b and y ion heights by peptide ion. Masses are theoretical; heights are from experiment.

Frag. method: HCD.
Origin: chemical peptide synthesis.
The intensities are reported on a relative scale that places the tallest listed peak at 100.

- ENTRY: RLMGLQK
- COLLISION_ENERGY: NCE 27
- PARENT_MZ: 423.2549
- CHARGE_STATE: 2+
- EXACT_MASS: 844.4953
147.11   42% [y1];
270.19   2% [b2];
275.17   7% [y2];
286.17   6% [b5^2];
401.23   8% [b3];
445.28   3% [y4];
458.25   37% [b4];
571.34   100% [b5];
576.32   3% [y5];
689.40   3% [y6];
699.40   78% [b6]
$$$$

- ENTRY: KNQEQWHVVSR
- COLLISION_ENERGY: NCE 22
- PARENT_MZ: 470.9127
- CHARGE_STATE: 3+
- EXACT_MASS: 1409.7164
175.12   4% [y1];
243.15   1% [b2];
262.15   5% [y2];
299.18   16% [y5^2];
361.22   27% [y3];
371.20   2% [b3];
392.22   6% [y6^2];
407.70   1% [b6^2];
456.25   11% [y7^2];
460.29   45% [y4];
476.23   47% [b7^2];
500.25   4% [b4];
520.77   8% [y8^2];
525.76   16% [b8^2];
575.29   4% [b9^2];
584.80   16% [y9^2];
597.35   18% [y5];
628.30   8% [b5];
641.82   100% [y10^2];
783.43   3% [y6];
814.38   7% [b6];
911.48   1% [y7];
951.44   1% [b7];
1040.53   2% [y8]
$$$$

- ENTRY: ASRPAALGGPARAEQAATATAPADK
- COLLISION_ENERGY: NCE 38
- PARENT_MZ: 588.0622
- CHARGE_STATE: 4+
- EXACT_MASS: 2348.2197
147.11   15% [y1];
158.09   2% [b3^2];
159.08   4% [b2];
215.62   5% [y4^2];
262.14   21% [y2];
315.18   13% [b3];
333.18   8% [y3];
334.20   4% [b7^2];
362.71   5% [b8^2];
391.22   4% [b9^2];
430.23   100% [y4];
483.27   11% [b5];
501.27   18% [y5];
502.27   8% [b16^3];
553.31   3% [b12^2];
554.30   53% [b6];
583.31   3% [b19^3];
588.83   6% [b13^2];
602.31   34% [y6];
653.35   53% [b14^2];
667.39   13% [b7];
673.35   21% [y7];
717.38   65% [b15^2];
724.41   12% [b8];
752.90   49% [b16^2];
774.40   43% [y8];
781.43   11% [b9];
788.42   24% [b17^2];
838.95   6% [b18^2];
845.44   4% [y9];
898.47   3% [y19^2];
916.47   4% [y10]
$$$$

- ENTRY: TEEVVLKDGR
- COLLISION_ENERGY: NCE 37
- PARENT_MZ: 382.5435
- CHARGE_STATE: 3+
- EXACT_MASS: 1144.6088
175.12   10% [y1];
231.10   28% [b2];
232.14   100% [y2];
238.13   4% [y4^2];
294.68   9% [y5^2];
344.21   7% [y6^2];
347.17   33% [y3];
360.14   8% [b3];
393.75   2% [y7^2];
459.21   1% [b4];
475.26   44% [y4];
588.35   59% [y5];
687.41   39% [y6];
786.48   10% [y7]
$$$$

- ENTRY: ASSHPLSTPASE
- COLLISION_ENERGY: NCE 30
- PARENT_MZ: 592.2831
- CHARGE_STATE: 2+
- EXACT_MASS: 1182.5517
148.06   43% [y1];
159.08   5% [b2];
235.09   100% [y2];
306.13   4% [y3];
383.17   23% [b4];
403.18   48% [y4];
439.72   10% [b9^2];
475.24   6% [b10^2];
480.22   5% [b5];
504.23   7% [y5];
518.76   8% [b11^2];
593.30   14% [b6];
680.34   11% [b7];
781.38   50% [b8];
801.40   3% [y8];
878.44   3% [b9];
949.47   61% [b10];
1036.51   11% [b11]
$$$$